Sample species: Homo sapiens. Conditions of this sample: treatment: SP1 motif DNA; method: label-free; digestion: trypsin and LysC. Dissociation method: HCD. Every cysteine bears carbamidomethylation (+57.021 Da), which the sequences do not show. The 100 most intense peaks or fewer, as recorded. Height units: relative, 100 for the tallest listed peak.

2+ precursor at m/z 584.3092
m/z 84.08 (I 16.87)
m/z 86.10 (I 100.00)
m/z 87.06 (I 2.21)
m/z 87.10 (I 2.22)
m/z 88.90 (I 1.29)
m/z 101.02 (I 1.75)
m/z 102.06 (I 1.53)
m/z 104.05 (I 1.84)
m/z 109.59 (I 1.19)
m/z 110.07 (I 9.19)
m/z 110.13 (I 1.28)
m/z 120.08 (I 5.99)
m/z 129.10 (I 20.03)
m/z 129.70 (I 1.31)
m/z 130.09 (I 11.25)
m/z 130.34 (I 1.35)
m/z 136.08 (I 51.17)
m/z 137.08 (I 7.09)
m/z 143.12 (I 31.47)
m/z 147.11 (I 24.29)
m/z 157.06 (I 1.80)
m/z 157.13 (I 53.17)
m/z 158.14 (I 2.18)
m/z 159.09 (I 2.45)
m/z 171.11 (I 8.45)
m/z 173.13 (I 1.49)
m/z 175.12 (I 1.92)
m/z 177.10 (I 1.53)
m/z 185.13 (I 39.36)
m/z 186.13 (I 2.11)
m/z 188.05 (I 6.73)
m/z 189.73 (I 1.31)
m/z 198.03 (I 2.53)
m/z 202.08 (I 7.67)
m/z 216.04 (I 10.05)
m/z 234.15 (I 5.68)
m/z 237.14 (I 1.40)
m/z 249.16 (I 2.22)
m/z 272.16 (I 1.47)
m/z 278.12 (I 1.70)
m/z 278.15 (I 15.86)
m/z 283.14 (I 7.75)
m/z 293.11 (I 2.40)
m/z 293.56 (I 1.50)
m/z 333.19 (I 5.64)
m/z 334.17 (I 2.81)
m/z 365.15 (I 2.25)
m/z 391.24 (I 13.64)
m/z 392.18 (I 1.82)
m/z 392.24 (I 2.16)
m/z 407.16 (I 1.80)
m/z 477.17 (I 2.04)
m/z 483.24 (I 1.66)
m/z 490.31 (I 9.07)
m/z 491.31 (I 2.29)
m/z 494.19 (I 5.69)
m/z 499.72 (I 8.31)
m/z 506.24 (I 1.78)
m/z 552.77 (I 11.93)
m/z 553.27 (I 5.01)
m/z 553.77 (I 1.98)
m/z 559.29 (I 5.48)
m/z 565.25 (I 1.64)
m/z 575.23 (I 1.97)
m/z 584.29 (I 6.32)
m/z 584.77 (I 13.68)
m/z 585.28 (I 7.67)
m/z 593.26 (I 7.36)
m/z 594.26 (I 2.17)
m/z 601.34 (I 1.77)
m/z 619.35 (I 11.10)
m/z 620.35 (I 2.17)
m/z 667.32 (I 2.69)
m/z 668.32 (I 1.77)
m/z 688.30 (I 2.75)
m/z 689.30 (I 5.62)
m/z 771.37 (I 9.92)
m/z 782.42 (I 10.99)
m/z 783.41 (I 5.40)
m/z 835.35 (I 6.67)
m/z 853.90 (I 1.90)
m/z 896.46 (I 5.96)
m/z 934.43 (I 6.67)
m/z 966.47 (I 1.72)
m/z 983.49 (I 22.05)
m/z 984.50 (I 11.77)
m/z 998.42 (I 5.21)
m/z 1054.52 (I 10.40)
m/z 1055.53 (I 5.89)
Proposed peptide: LASNYEVIMK, firm, 99%
Formula: C52H86N12O16S; Monoisotopic mass: 1166.6005 Da; Precursor mass error: +2.8 ppm; Organism: Homo sapiens; Observed mass: 1166.604 Da; Order not shown by the fragments: none
Annotated peaks: 147.11 y1, 278.15 y2, 391.24 y3, 490.31 y4, 619.35 y5, 782.42 y6, 896.46 y7, 983.49 y8, 1054.52 y9, 185.13 b2, 272.16 b3, 129.10 y1-18, 130.09 y1-17, 601.34 y5-18, 966.47 y8-17, 483.24 y8-18^2+, 157.13 a2, 202.08 internal SN, 293.11 internal YE, 365.15 internal SNY, 392.18 internal YEV, 407.16 internal NYE, 494.19 internal SNYE, 84.08 immonium K-17, 86.10 immonium L/I, 87.06 immonium N, 102.06 immonium E, 104.05 immonium M, 136.08 immonium Y, 87.10 immonium L/I isotope, 137.08 immonium Y isotope, 158.14 a2 isotope, 186.13 b2 isotope, 491.31 y4 isotope, 620.35 y5 isotope, 984.50 y8 isotope, 1055.53 y9 isotope